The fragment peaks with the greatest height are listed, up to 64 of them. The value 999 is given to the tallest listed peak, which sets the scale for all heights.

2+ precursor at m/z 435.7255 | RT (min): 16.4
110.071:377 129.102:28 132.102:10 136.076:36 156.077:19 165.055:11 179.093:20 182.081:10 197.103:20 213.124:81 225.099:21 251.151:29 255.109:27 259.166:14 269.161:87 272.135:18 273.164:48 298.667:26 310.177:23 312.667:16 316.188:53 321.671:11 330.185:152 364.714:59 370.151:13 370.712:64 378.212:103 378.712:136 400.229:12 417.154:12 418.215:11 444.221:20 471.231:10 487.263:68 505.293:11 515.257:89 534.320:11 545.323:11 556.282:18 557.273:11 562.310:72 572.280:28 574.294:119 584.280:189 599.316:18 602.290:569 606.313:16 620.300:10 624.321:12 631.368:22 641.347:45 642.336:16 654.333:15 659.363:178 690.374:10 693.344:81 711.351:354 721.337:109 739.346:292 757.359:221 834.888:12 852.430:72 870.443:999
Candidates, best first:
- DRATASHL | 0.99
Explained intensity: 66%
Backbone bonds with an ion: 6 of 7
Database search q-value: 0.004
From protein: Envoplakin (EVPL, Q92817)
Location: 803-810
Precursor neutral mass: 869.436 Da
Order taken from the database: A3-T4
Peak annotations: 132.102 y(1) | 269.161 y(2) | 599.316 y(6) | 378.212 y(7)²⁺ | 272.135 b(2) | 444.221 b(4) | 515.257 b(5) | 602.290 b(6) | 739.346 b(7) | 251.151 y(2)-H2O | 255.109 b(2)-NH3 | 584.280 b(6)-H2O | 721.337 b(7)-H2O | 487.263 a(5) | 574.294 a(6) | 711.351 a(7) | 870.443 p | 400.229 int(RATA) | 110.071 imm. H

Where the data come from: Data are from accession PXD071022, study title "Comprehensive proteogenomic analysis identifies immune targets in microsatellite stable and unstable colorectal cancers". The sample under study is from Homo sapiens. Experimental condition: material: primary tumor tissue (colon); clinical group: colorectal adenocarcinoma; extract: HLA class I peptides (W6/32 immunoprecipitation). The experiment did not involve protease digestion of the sample. Instrument used: Orbitrap Ascend.